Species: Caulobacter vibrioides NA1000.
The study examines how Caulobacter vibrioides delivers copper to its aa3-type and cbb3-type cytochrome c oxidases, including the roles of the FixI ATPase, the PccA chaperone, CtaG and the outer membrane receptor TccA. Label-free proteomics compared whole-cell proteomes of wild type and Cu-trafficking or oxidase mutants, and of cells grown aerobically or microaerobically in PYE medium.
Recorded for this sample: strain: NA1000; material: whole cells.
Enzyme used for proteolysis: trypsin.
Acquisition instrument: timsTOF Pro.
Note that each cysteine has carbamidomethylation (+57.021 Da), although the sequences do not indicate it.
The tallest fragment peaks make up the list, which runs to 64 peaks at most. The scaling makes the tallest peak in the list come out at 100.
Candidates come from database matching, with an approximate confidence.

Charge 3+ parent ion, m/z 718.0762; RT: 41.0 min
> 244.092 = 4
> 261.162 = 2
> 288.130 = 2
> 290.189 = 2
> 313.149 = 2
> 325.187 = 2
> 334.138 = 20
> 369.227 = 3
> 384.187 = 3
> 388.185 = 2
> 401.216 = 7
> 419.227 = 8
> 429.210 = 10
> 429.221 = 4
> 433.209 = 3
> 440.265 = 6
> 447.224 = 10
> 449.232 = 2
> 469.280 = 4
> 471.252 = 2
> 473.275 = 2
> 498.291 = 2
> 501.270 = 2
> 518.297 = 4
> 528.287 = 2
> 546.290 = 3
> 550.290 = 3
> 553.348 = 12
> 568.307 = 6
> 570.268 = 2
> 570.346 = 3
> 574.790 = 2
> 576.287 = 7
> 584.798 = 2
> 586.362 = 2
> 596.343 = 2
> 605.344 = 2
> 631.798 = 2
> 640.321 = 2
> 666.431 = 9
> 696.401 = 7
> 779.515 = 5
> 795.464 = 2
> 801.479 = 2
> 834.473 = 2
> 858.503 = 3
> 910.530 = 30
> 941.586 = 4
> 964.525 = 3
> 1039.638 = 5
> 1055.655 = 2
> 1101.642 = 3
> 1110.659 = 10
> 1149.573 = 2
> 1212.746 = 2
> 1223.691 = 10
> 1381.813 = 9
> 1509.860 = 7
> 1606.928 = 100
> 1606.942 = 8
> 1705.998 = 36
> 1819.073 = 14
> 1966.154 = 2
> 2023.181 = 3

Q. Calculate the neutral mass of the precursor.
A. The calculation (m/z − 1.00728) × 3 returns 2151.207 Da.

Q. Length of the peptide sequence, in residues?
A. Residues: 20.

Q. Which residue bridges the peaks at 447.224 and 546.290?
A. The peaks are 99.066 apart, matching valine (V) with residue mass 99.068.

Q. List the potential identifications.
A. EGFIVPQSALAKPEVLQGLR
Match probability: 99%
Alternatives: -

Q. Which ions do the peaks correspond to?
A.
- 261.162: int(FI)
- 313.149: int(PQS)
- 325.187: int(VPQ)
- 334.138: b3
- 384.187: int(PQSA)
- 419.227: a4
- 429.210: b4-H2O
- 447.224: b4
- 473.275: y4
- 518.297: a5
- 528.287: b5-H2O
- 546.290: b5
- 568.307: int(PQSALA)
- 586.362: y5
- 795.464: y15-NH3^2
- 1039.638: y9
- 1110.659: y10
- 1223.691: b12-H2O
- 1381.813: y13
- 1509.860: y14
- 1606.928: y15
- 1705.998: y16
- 1819.073: y17
- 1966.154: y18
- 2023.181: y19

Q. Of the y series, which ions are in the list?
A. y4, y5, y9, y10, y13, y14, y15, y16, y17, y18 and y19.